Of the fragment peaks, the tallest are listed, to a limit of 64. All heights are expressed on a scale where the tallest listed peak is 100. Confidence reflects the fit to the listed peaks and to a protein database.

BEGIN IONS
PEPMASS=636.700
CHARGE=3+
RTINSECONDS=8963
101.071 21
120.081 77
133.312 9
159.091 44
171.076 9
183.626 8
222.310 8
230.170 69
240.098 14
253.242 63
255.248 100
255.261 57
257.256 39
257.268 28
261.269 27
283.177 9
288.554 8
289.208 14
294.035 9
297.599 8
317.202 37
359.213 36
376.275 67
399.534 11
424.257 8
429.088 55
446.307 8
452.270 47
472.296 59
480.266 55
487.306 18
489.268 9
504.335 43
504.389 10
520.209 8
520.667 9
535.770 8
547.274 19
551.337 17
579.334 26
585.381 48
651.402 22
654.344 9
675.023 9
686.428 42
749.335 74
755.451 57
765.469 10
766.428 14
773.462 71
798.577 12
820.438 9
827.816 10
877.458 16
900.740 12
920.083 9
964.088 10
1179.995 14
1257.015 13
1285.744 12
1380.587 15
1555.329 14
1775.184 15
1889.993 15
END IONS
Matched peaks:
* 101.071 = immonium Q
* 120.081 = immonium F
* 230.170 = tag ion
* 359.213 = b1
* 376.275 = y1
* 472.296 = b2
* 487.306 = y2-NH3
* 504.335 = y2
* 585.381 = b3
* 651.402 = y3
* 686.428 = b4
* 755.451 = b5-H2O
* 766.428 = y4
* 773.462 = b5
* 877.458 = y5-NH3
Suggested sequence: [+229.1629]-EILTSLQQDFQK[+229.1629] - 99%
Modified residues: a TMT 6/10/11-plex tag on the N-terminus and a TMT 6/10/11-plex tag on K12
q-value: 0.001
Stretches of unproven order: L6-Q8

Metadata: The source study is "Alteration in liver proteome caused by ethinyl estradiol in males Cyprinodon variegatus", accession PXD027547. Source species: Cyprinodon variegatus. Sample details: run type: fraction series; material: liver; sex: male; TMT mix: 5 ethinyl estradiol 100 ng/L pools and 5 solvent control (DMSO) pools; time: 7 days exposure. Cleaved with trypsin. These spectra were measured on LTQ Orbitrap Elite.